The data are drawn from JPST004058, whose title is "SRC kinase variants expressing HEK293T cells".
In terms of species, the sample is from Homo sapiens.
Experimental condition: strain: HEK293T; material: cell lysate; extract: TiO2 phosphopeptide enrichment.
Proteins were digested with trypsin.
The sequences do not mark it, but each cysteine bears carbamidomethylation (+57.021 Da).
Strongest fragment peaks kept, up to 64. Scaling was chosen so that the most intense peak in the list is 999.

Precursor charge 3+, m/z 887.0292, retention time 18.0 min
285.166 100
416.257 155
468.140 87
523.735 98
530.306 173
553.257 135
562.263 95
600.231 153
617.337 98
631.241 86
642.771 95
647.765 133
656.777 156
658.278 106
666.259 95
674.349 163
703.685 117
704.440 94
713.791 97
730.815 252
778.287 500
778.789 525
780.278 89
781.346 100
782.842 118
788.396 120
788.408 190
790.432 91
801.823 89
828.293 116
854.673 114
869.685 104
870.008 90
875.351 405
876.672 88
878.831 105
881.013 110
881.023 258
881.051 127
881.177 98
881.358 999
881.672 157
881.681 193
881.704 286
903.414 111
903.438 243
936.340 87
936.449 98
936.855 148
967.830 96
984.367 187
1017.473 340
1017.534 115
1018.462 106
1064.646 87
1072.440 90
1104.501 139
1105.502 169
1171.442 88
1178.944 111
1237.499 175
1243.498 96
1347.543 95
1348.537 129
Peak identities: 285.166 is y2-H2O, 416.257 is y3, 530.306 is y4, 600.231 is b11++, 617.337 is y5, 631.241 is b6, 647.765 is b12-H2O++, 656.777 is b12++, 674.349 is y6, 730.815 is y12++, 778.287 is b13++, 778.789 is b13++ M+1, 781.346 is y13++, 788.396 is y7, 878.831 is b15++, 881.023 is p-H2O+++, 881.358 is p-NH3+++, 903.438 is y8, 936.340 is b16++, 984.367 is b9, 1017.473 is y9, 1104.501 is y10, 1105.502 is y10 M+1, 1178.944 is b21++, 1237.499 is y21++, 1347.543 is y11, 1348.537 is y11 M+1
What it could be: {"NASEDNHSENTLY[Phospho]SNDNGSNLQR": 0.99}
Modifications: phosphorylation on Y13
Mass error: +2.9 ppm
Intensity explained: 56%
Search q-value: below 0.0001
Precursor neutral mass: 2658.066 Da
Order not shown by the fragments: N1-A2, S3-N6, H7-E9, Q22-R23